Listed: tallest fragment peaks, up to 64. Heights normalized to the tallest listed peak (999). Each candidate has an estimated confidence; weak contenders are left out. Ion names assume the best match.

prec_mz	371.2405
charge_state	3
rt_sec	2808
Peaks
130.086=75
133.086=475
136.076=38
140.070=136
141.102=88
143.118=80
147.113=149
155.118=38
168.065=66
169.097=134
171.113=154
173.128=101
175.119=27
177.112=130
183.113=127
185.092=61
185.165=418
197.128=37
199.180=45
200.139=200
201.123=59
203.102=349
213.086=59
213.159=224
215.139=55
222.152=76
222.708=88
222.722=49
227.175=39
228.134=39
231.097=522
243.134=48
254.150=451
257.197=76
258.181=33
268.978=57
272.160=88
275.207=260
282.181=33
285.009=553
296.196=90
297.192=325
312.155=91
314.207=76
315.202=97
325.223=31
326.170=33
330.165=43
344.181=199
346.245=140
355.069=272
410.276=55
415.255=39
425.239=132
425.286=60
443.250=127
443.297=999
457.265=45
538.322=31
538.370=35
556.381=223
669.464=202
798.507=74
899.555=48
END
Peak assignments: 147.113 (y1 +K), 275.207 (y2 +K), 346.245 (y3 +A), 443.297 (y4 +P), 222.152 (y4(2+)), 556.381 (y5 +L), 669.464 (y6 +I), 798.507 (y7 +E), 899.555 (y8 +T), 213.159 (b2 +IV), 314.207 (b3 +T), 443.250 (b4 +E), 130.086 (y1-NH3), 257.197 (y2-H2O), 258.181 (y2-NH3), 425.286 (y4-H2O), 296.196 (b3-H2O), 425.239 (b4-H2O), 538.322 (b5-H2O), 185.165 (a2), 415.255 (a4), 282.181 (LPA internal), 297.192 (PAK internal), 312.155 (VTE-H2O internal), 326.170 (TEI-H2O internal), 330.165 (VTE internal), 344.181 (TEI internal), 410.276 (LPAK internal), 457.265 (TEIL internal)
Possible sequences:
* IVTEILPAKK | 99%
Calculated mass: 1110.7012 Da | Precursor error: -1.4 ppm | Explained intensity: 48% | Bonds covered: 8 of 9 | Observed mass: 1110.700 Da | Order taken from the database: I1-V2

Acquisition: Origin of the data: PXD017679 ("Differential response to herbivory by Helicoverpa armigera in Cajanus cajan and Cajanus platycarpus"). The biological material was derived from Cajanus cajan. Digestion of the proteins employed trypsin. MS used: Q Exactive HF.